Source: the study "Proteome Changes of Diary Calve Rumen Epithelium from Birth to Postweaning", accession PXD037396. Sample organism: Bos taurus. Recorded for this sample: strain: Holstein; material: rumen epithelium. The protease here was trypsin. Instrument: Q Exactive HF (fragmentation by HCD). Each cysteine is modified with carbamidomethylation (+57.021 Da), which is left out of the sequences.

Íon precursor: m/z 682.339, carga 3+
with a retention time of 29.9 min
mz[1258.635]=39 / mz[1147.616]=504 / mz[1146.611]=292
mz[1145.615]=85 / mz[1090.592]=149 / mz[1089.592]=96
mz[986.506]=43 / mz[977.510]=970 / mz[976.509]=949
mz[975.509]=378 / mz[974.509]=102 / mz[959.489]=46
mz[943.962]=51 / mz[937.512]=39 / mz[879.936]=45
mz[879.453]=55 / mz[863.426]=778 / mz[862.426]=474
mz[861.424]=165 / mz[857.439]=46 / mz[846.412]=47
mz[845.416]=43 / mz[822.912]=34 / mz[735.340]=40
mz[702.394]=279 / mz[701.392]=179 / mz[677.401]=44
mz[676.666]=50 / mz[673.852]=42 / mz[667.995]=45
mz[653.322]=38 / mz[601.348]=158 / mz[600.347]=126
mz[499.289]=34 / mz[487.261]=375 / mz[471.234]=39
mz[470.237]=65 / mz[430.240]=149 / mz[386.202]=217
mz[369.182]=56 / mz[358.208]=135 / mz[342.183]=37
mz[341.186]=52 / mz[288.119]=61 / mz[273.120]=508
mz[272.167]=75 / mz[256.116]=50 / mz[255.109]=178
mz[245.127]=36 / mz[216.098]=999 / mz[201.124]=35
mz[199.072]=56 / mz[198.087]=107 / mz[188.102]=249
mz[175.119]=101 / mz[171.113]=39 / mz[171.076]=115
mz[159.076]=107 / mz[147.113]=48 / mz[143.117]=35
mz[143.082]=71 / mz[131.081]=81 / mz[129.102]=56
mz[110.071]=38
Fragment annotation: -
Candidate peptides: unassigned
Neutral mass: 2043.995 Da